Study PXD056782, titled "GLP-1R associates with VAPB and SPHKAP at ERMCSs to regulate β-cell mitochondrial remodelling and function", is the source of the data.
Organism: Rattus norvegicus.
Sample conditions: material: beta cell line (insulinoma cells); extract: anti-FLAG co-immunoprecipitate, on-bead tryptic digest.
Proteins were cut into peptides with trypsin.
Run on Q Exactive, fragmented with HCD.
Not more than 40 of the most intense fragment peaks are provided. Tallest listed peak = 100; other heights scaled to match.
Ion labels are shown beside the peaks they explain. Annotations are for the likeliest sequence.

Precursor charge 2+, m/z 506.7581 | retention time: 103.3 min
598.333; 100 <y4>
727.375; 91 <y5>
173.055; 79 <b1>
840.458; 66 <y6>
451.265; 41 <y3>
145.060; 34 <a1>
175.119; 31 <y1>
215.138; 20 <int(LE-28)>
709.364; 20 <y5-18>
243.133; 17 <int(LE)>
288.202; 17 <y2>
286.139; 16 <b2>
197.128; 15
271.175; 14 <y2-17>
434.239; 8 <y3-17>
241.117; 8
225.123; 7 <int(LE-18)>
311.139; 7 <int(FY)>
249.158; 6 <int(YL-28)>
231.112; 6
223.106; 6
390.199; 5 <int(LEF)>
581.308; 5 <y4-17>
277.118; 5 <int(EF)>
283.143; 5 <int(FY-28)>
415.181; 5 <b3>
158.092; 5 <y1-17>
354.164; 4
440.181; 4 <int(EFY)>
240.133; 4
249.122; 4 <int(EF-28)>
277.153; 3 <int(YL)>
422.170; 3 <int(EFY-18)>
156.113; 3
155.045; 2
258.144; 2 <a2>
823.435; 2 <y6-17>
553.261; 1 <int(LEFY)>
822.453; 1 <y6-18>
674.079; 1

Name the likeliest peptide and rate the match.
(carb)-ELEFYLR (fairly confident, 90%)

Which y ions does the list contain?
y1, y2, y3, y4, y5 and y6.

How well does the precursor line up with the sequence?
Theoretical m/z 506.7585; mass error -0.9 ppm.